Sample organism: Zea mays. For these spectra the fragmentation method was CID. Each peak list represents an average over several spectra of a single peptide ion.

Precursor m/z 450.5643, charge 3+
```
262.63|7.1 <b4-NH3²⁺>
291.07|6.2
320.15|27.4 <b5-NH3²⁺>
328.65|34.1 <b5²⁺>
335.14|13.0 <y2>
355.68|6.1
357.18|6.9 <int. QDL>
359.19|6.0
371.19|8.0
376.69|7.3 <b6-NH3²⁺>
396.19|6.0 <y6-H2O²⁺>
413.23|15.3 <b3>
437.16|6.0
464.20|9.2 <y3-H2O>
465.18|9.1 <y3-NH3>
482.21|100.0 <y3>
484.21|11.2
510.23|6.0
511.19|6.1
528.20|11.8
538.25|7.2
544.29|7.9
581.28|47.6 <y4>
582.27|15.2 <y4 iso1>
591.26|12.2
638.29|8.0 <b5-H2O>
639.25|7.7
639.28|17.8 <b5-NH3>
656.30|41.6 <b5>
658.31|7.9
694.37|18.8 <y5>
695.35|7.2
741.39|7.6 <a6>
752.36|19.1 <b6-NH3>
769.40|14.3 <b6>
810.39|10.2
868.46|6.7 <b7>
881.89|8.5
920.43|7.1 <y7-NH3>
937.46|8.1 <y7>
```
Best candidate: KFHQDLVFC[Carbamidomethyl]R
Assignment confidence: firm
Runners-up: none in contention
Modifications: carbamidomethylation on C9; Chemical formula: C61H92N18O15S; Monoisotopic mass: 1348.6710 Da; Matched intensity: 77%; Stretches of unproven order: K1-H3, Q4-D5, C9-R10